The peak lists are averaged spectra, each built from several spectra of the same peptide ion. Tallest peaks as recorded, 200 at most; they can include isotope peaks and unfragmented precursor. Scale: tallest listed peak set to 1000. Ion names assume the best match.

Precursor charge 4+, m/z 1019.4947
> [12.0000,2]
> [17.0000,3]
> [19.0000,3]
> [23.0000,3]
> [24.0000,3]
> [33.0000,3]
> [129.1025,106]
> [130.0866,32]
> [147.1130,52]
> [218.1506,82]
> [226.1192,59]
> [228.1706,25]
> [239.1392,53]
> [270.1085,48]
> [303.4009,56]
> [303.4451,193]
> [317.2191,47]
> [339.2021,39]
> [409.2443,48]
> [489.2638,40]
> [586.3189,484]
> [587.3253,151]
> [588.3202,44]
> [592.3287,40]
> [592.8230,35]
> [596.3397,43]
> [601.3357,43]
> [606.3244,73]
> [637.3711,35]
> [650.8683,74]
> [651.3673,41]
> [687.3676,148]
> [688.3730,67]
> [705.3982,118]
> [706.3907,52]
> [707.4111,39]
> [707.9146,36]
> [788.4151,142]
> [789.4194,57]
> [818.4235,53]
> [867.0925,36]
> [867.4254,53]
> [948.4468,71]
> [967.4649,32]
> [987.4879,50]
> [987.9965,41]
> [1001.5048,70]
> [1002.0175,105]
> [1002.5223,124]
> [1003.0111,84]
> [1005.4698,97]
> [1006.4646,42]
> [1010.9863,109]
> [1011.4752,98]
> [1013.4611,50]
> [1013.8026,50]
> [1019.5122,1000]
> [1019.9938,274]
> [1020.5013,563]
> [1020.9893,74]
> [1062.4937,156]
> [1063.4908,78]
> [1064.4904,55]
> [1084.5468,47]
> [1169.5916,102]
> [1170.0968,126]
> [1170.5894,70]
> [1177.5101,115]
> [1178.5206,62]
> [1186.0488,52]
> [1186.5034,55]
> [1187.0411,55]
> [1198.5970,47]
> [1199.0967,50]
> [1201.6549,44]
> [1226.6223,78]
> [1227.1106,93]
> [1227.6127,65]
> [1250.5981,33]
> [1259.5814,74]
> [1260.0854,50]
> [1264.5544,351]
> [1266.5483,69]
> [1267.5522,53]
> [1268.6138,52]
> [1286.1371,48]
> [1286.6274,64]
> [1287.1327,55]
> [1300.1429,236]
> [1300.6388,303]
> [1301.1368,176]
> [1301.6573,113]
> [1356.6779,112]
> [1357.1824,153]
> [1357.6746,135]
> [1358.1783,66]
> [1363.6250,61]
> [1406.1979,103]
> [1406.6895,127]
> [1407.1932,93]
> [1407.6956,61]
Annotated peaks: 147.1130 (y1 +K); 218.1506 (y2 +A); 317.2191 (y3 +V); 489.2638 (y5 +GD); 586.3189 (y6 +P); 687.3676 (y7 +T); 788.4151 (y8 +T); 948.4468 (y9 +C[Carbamidomethyl]); 1005.4698 (y10 +G); 1062.4937 (y11 +G); 1177.5101 (y12 +D); 1264.5544 (y13 +S); 1363.6250 (y14 +V); 1187.0411 (y25^2+); 1011.4752 (y31^3+); 228.1706 (b2 +VK); 705.3982 (b7); 1201.6549 (b12); 601.3357 (b12^2+); 650.8683 (b13^2+ +V); 707.4111 (b14^2+ +I); 1084.5468 (b21^2+); 1169.5916 (b23^2+ +GL); 1226.6223 (b25^2+ +GG); 1300.1429 (b26^2+ +M[Oxidation]); 867.0925 (b26^3+); 1356.6779 (b27^2+ +I); 1406.1979 (b28^2+ +V); 129.1025 (y1-18); 130.0866 (y1-17); 592.3287 (b12-18^2+); 592.8230 (b12-17^2+); 226.1192 (internal-PQ); 270.1085 (internal-PGD); 339.2021 (internal-PQL); 596.3397 (internal-PQLSAV); 587.3253 (y6 isotope); 588.3202 (y6 2nd isotope); 651.3673 (b13^2+ isotope); 688.3730 (y7 isotope); 706.3907 (b7 isotope); 707.9146 (b14^2+ isotope); 789.4194 (y8 isotope); 867.4254 (b26^3+ isotope); 1006.4646 (y10 isotope); 1063.4908 (y11 isotope); 1064.4904 (y11 2nd isotope); 1170.0968 (b23^2+ isotope); 1170.5894 (b23^2+ 2nd isotope); 1178.5206 (y12 isotope); 1227.1106 (b25^2+ isotope); 1227.6127 (b25^2+ 2nd isotope); 1300.6388 (b26^2+ isotope); 1301.1368 (b26^2+ 2nd isotope); 1301.6573 (b26^2+ 3rd isotope); 1357.1824 (b27^2+ isotope); 1357.6746 (b27^2+ 2nd isotope); 1358.1783 (b27^2+ 3rd isotope); 1406.6895 (b28^2+ isotope); 1407.1932 (b28^2+ 2nd isotope); 1407.6956 (b28^2+ 3rd isotope)
Rank 1: VKTGVGYPQLSAVIEC[Carbamidomethyl]ADAAHGLGGM[Oxidation]IVSDGGC[Carbamidomethyl]TTPGDVAK
Posterior probability: 99%
Could also be: none close
Bonds covered: 24 of 40
Source protein: GMP reductase (guaC, P60560)
Order not shown by the fragments: V1-K2, T3-Y7, P8-L10, S11-A12, E15-C16, A17-H21, G22-L23, G37-D38

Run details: Sample: Escherichia coli. Fragmentation method: HCD.